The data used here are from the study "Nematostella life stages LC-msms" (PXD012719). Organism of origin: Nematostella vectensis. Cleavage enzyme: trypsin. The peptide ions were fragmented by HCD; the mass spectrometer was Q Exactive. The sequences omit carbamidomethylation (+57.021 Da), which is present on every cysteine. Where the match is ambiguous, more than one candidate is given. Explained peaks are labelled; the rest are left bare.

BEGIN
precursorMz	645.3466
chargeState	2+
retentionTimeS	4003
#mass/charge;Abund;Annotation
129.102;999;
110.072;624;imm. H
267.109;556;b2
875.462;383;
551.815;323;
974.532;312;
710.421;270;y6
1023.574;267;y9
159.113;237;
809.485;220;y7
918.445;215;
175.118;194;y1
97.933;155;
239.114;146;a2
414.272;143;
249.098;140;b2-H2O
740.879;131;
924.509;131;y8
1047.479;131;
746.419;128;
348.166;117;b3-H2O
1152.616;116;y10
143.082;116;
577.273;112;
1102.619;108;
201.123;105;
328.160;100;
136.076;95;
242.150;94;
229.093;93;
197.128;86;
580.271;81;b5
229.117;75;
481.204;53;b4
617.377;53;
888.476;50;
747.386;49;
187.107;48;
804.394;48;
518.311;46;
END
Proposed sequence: HEVDVPLEVPR (99%)
Modifications: none
Error: +0.8 ppm
Matched intensity: 40%
From protein: Calponin-homology (CH) domain-containing protein (NEMVEDRAFT_v1g240553, A7RTE6)
Organism: Nematostella vectensis
Measured neutral mass: 1288.679 Da
Order not fixed by the main ion series: P6-P10